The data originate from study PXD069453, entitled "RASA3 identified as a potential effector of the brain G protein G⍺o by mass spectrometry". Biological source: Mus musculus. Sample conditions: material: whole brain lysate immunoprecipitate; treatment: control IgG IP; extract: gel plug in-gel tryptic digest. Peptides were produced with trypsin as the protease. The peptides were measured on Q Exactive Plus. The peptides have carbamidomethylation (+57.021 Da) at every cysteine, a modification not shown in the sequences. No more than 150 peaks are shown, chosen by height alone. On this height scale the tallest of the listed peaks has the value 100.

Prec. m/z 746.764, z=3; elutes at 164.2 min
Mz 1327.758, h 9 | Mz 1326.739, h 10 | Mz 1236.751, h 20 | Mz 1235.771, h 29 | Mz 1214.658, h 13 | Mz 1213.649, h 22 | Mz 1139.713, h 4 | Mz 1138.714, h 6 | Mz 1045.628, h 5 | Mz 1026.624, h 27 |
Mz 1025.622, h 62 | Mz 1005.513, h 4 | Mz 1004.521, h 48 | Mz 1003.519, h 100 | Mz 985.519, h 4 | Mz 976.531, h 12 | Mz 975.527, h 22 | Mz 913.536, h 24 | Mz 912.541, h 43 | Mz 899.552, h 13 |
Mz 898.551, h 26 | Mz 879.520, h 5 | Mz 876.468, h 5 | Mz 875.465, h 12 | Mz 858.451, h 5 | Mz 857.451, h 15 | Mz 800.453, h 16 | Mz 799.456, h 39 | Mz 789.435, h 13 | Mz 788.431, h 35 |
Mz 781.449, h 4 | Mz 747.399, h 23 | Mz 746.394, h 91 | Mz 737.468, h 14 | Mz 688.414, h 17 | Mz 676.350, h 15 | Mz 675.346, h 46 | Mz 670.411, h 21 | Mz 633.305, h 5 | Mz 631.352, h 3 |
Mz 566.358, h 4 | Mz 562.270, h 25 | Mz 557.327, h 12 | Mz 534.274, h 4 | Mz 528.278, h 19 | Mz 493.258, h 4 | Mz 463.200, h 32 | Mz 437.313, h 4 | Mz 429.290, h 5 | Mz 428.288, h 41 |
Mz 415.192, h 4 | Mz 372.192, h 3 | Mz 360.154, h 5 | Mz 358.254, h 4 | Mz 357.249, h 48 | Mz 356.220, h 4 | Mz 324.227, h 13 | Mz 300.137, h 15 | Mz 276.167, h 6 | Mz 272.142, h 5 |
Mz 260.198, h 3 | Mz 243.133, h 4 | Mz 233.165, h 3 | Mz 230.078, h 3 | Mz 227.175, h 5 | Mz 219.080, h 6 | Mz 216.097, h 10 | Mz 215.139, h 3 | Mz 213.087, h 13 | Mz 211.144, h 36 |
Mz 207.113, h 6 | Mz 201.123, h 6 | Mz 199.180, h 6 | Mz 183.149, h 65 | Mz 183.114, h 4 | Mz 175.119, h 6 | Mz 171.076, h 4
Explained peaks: 260.198 = y2, 357.249 = y3, 428.288 = y4, 557.327 = y5, 670.411 = y6, 799.456 = y7, 912.541 = y8, 1025.622 = y9, 1138.714 = y10, 1235.771 = y11, 415.192 = b3, 528.278 = b4, 675.346 = b5, 788.431 = b6, 875.465 = b7, 1003.519 = b8, 1213.649 = b10, 1326.739 = b11, 781.449 = y7-H2O, 857.451 = b7-H2O, 985.519 = b8-H2O, 493.258 = b8-H2O++, 975.527 = a8, 183.114 = LS-H2O internal, 183.149 = PI-CO internal, 199.180 = IL-CO internal, 201.123 = LS internal, 211.144 = PI internal, 215.139 = EI-CO internal, 216.097 = SQ internal, 227.175 = IL internal, 243.133 = EI internal, 324.227 = PIL internal, 356.220 = LLE internal, 437.313 = PILL internal, 566.358 = PILLE internal, 358.254 = y3 M+1, 429.290 = y4 M+1, 676.350 = b5 M+1, 789.435 = b6 M+1, 800.453 = y7 M+1, 858.451 = b7-H2O M+1, 876.468 = b7 M+1, 913.536 = y8 M+1, 976.531 = a8 M+1, 1004.521 = b8 M+1, 1026.624 = y9 M+1, 1139.713 = y10 M+1, 1214.658 = b10 M+1
Possible identities:
#1 [+42.0106]-SREIFLSQPILLELEAPLK, 0.70
Measured neutral mass: 2237.270 Da